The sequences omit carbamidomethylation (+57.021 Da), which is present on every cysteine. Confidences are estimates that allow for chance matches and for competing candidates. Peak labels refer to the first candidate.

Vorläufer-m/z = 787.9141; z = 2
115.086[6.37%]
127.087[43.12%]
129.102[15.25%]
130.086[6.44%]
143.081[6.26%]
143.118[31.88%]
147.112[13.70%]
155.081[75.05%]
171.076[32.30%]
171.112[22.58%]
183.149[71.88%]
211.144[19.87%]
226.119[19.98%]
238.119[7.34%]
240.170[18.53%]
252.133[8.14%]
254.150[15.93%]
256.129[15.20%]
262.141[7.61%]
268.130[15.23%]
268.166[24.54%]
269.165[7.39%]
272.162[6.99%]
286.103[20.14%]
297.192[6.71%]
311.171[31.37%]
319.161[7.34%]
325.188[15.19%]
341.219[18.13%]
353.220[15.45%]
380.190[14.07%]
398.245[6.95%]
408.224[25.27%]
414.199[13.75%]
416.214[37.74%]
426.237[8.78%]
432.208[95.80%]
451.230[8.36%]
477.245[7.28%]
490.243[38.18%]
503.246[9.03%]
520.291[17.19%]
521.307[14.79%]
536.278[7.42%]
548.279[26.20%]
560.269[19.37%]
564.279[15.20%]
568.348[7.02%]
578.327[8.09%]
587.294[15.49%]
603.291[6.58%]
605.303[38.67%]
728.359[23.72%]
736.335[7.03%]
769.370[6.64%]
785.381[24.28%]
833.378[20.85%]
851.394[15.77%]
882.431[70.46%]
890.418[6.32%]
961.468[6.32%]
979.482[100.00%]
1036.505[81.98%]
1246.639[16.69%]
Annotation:
147.112 → y1 +K
262.141 → y2 +D
319.161 → y3 +G
432.208 → y4 +P[Oxidation]
503.246 → y5 +A
560.269 → y6 +G
728.359 → y8 +PA
785.381 → y9 +G
882.431 → y10 +P
979.482 → y11 +P
490.243 → y11 2+
1036.505 → y12 +G
1246.639 → y14 +PI
171.112 → b2 +GL
272.162 → b3 +T
426.237 → b5 +GP
129.102 → y1-H2O
130.086 → y1-NH3
414.199 → y4-H2O
961.468 → y11-H2O
254.150 → b3-H2O
311.171 → b4-H2O
408.224 → b5-H2O
521.307 → b6-H2O
578.327 → b7-H2O
143.118 → a2
127.087 → int(GP-CO)
143.081 → int(P[Oxidation]G-CO)
155.081 → int(GP)
171.076 → int(P[Oxidation]G)
183.149 → int(PI-CO)
211.144 → int(PI)
226.119 → int(GPA)
238.119 → int(TGP-H2O)
252.133 → int(GPP)
256.129 → int(TGP)
268.166 → int(GPI)
286.103 → int(P[Oxidation]GD)
325.188 → int(GPIG)
380.190 → int(PGPAG)
451.230 → int(PGPAGA)
477.245 → int(PPGPAG)
Top hit: GLTGPIGPPGPAGAP[Oxidation]GDK, probability 0.75

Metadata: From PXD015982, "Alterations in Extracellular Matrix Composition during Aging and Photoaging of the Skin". Sample species: Homo sapiens. Sample conditions: material: skin, forearm (sun-exposed); extract: insoluble ECM fraction (CNBr digest). The sample was digested using trypsin. Instrument = LTQ Orbitrap Velos.